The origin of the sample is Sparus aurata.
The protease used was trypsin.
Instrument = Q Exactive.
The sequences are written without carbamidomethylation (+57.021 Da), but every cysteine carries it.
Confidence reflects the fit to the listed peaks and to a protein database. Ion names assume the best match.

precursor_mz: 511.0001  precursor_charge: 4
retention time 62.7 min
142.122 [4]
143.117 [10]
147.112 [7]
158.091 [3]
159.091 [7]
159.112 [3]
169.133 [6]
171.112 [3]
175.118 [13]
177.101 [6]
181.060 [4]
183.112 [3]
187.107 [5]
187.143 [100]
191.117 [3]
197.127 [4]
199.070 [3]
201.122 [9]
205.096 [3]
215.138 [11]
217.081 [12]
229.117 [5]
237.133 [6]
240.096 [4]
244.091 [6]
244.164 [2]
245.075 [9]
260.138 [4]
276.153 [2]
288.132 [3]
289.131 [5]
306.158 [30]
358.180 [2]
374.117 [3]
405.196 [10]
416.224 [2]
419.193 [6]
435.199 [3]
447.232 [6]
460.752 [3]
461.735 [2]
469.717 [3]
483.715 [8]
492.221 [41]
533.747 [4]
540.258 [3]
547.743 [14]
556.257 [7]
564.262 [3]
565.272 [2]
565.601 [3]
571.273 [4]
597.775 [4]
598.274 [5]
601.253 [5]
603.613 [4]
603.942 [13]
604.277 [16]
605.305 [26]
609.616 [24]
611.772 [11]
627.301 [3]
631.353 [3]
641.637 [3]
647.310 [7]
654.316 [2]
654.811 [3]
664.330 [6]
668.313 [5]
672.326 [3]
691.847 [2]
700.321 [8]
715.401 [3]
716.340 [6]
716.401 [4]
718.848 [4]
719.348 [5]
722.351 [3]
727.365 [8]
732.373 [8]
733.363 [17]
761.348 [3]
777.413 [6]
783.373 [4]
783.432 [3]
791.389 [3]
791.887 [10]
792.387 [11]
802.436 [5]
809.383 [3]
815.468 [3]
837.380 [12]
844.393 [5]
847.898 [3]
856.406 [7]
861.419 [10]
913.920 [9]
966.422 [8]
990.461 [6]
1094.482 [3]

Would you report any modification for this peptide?
Nope.

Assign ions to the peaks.
175.118 = y1 +R, 306.158 = y2 +M, 435.199 = y3 +E, 492.221 = y4 +G, 605.305 = y5 +L, 733.363 = y6 +Q, 861.419 = y7 +Q, 990.461 = y8 +E, 564.262 = y9^2 +H, 691.847 = y11^2 +RV, 727.365 = y12^2 +A, 791.887 = y13^2 +E, 856.406 = y14^2 +E, 571.273 = y14^3, 913.920 = y15^2 +D, 609.616 = y15^3, 647.310 = y16^3 +L, 215.138 = b2 +TL, 654.811 = b11^2, 158.091 = y1-17, 289.131 = y2-17, 716.340 = y6-17, 358.180 = y6-18^2, 844.393 = y7-17, 783.373 = y13-17^2, 847.898 = y14-17^2, 197.127 = b2-18, 187.143 = a2, 143.117 = internal LG-28, 171.112 = internal LG, 201.122 = internal LD-28, 217.081 = internal DE-28, 229.117 = internal LD, 237.133 = internal VH, 245.075 = internal DE, 374.117 = internal DEE, 792.387 = y13^2 M+1

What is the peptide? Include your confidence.
1) TLDEEARVHEQQLGEMR 0.99

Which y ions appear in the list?
y1, y2, y3, y4, y5, y6, y7, y8, y9, y11, y12, y13, y14, y15 and y16.

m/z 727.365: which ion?
The peak at m/z 727.365 is the ion y12^2, which here means the last 12 residues (ARVHEQQLGEMR), charge 2+.